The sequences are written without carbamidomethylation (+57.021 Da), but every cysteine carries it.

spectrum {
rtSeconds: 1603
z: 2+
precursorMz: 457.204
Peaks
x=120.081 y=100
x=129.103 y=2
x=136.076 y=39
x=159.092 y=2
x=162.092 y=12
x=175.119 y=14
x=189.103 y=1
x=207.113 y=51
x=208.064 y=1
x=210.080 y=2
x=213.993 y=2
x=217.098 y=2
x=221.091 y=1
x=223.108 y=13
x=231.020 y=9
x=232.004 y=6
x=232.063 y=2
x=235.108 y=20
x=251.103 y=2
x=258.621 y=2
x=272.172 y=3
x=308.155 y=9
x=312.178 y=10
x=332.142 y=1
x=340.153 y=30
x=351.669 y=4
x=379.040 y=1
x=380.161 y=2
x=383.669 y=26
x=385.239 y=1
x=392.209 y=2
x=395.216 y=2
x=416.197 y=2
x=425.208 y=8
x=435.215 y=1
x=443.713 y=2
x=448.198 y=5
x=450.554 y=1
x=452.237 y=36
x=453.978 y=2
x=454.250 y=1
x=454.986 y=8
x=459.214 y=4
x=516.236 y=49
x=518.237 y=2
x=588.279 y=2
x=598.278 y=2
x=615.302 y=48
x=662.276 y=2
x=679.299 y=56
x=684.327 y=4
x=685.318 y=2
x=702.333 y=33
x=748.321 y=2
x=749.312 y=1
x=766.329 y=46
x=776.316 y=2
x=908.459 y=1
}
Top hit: FSYGM(+15.99)HR 0.99
Molecular formula: C40H56N12O11S | Calculated mass: 912.3912 Da | Backbone bonds with an ion: 6 of 6 | Source protein: Methionine-R-sulfoxide reductase B3 (MSRB3, Q8IXL7) | Location: 124-130 | Organism: Homo sapiens | Order not shown by the fragments: none
Identified fragments: 175.119: y1 | 312.178: y2 | 459.214: y3 | 516.236: y4 | 258.621: y4^2+ | 679.299: y5 | 340.153: y5^2+ | 766.329: y6 | 383.669: y6^2+ | 235.108: b2 | 395.216: y3-CH4SO | 452.237: y4-CH4SO | 615.302: y5-CH4SO | 662.276: y5-NH3 | 308.155: y5-CH4SO^2+ | 702.333: y6-CH4SO | 748.321: y6-H2O | 749.312: y6-NH3 | 351.669: y6-CH4SO^2+ | 217.098: b2-H2O | 380.161: b3-H2O | 207.113: a2 | 425.208: precursor-CH4SO^2+ | 448.198: precursor-H2O^2+ | 221.091: internal YG | 223.108: internal SY-CO | 251.103: internal SY | 120.081: Imm-F | 136.076: Imm-Y

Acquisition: Sample origin: Homo sapiens. Peptides were fragmented with HCD.